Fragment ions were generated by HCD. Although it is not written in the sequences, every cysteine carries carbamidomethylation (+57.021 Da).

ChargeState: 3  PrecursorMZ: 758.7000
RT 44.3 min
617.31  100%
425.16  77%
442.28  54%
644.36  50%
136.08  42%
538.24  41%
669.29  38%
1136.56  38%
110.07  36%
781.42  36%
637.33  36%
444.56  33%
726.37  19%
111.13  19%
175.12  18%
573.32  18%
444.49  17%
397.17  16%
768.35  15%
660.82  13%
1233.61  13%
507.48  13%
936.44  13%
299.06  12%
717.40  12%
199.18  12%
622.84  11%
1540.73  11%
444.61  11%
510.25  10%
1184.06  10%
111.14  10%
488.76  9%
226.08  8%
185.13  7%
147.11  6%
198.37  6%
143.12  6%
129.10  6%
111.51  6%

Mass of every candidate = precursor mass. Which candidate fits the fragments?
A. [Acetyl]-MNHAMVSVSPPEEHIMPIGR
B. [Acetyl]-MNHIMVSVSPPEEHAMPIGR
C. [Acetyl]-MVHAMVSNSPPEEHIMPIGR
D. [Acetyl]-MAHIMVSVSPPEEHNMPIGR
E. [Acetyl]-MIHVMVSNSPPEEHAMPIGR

Answer: B
The number of matched b and y ions is 4 for A, 13 for B, 3 for C, 3 for D and 9 for E.

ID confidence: firm
Marked peaks: Imm-H 110.07; y1 175.12; a3 397.17; b3 425.16; y4 442.28; b4 538.24; y5 573.32; y11²⁺ 617.31; y6 644.36; y12²⁺ 660.82; b5 669.29; b6 768.35; y7 781.42; b8-H2O 936.44; y10 1136.56; y11 1233.61